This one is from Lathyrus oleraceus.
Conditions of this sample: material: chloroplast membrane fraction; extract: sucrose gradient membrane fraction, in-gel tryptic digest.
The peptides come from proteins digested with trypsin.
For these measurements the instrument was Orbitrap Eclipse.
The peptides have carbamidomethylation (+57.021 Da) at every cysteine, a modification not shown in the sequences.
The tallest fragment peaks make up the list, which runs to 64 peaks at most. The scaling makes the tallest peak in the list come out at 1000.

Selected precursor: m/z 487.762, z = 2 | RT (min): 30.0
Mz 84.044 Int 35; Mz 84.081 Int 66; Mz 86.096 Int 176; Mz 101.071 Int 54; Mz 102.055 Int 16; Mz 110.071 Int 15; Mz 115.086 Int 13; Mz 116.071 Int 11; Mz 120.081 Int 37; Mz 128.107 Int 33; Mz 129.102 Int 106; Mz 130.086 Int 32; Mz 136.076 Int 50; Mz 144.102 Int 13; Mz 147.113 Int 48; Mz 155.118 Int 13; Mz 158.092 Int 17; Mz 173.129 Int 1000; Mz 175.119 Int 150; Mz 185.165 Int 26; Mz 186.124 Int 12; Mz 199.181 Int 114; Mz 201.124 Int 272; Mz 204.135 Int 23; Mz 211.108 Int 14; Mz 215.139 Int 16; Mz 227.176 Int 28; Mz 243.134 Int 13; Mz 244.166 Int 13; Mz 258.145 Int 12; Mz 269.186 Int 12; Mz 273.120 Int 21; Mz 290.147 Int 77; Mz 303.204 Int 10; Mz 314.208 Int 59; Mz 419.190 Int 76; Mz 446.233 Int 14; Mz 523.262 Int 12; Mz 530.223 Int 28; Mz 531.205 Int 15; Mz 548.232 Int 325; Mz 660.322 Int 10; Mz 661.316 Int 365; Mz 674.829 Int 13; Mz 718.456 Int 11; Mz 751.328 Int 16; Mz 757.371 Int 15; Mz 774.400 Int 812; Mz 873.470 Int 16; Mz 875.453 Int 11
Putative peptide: TVLIEEDR
Assignment confidence: 0.99
Other contenders: n/a
Elemental formula: C41H71N11O16
Monoisotopic mass: 973.5080 Da
Share of listed intensity explained: 84%
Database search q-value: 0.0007
Protein: Protein root UVB sensitive 5 (KIW84_034206, A0A9D4Y0P6)
Location: 84-91
Observed mass: 973.509 Da
Annotated peaks: imm. E-H2O at 84.04, imm. L/I at 86.10, imm. E at 102.06, y1-NH3 at 158.09, a2 at 173.13, y1 at 175.12, LI-CO internal at 199.18, b2 at 201.12, IE-CO internal at 215.14, LI internal at 227.18, IE internal at 243.13, y2-NH3 at 273.12, y2 at 290.15, b3 at 314.21, y3 at 419.19, y4-H2O at 530.22, y4-NH3 at 531.21, y4 at 548.23, y5 at 661.32, y6-NH3 at 757.37, y6 at 774.40, y7 at 873.47